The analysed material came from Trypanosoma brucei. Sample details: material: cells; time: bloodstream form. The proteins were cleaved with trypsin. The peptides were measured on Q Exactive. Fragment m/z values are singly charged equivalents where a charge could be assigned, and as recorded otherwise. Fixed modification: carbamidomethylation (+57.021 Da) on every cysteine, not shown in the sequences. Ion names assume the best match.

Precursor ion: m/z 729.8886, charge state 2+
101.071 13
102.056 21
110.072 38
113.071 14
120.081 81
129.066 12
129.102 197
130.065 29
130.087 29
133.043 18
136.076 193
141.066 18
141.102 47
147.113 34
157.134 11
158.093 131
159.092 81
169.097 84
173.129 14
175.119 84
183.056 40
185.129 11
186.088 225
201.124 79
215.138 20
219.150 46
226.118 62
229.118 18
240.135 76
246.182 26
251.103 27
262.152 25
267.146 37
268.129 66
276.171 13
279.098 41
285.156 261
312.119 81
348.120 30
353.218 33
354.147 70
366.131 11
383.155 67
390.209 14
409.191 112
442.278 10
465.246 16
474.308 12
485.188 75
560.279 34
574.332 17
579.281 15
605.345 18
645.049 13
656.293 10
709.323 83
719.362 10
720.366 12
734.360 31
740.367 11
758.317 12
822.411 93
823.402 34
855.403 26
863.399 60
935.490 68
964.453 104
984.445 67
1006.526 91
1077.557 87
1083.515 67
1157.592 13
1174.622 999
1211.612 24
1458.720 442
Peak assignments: 175.119 y1 +R | 709.323 y5 | 822.411 y6 +L | 935.490 y7 +L | 1006.526 y8 +A | 1077.557 y9 +A | 1174.622 y10 +P | 186.088 b2 +NA | 285.156 b3 +V | 1157.592 y10-NH3 | 267.146 b3-H2O | 268.129 b3-NH3 | 158.093 a2 | 141.102 PA-CO internal | 157.134 AL-CO internal | 169.097 PA internal | 185.129 AL internal | 240.135 PAA internal | 353.218 PAAL internal | 101.071 imm Q | 102.056 imm E | 136.076 imm Y
First choice: NAVPAALLNQYER (0.99)
Mods: none
Formula: C64H103N19O20
Monoisotopic mass: 1457.7627 Da
Error: -0.0 ppm
Matched intensity: 52%
Precursor neutral mass: 1457.763 Da
Order not shown by the fragments: N1-A2, N9-E12